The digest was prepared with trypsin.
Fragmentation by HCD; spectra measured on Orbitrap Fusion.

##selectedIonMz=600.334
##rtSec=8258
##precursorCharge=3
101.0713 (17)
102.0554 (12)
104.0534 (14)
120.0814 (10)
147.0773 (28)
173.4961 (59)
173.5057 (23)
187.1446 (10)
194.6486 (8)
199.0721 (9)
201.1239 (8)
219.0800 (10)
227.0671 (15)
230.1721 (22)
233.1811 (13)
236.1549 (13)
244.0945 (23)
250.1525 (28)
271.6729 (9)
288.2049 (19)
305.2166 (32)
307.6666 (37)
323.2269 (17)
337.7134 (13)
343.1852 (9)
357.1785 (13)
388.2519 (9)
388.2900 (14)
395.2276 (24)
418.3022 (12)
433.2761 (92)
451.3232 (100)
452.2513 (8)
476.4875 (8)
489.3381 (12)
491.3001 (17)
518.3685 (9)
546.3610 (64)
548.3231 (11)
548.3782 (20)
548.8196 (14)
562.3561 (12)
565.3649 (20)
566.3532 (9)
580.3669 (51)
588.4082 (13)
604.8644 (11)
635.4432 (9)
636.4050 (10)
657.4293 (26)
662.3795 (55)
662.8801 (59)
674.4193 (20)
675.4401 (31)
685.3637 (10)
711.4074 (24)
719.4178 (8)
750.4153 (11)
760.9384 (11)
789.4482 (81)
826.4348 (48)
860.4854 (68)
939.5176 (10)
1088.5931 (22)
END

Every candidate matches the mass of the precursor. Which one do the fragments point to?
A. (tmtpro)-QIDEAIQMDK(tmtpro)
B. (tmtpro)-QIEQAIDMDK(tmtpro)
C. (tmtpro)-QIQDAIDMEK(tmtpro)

C.

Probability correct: 99%
Peak labels: 101.0713 (immonium Q), 102.0554 (immonium E), 104.0534 (immonium M), 244.0945 (internal QD), 305.2166 (intact tag), 357.1785 (internal IQD), 433.2761 (b1), 451.3232 (y1), 518.3685 (a2), 546.3610 (b2), 562.3561 (y2-H2O), 580.3669 (y2), 674.4193 (b3), 711.4074 (y3), 789.4482 (b4), 826.4348 (y4), 860.4854 (b5), 939.5176 (y5), 1088.5931 (b7)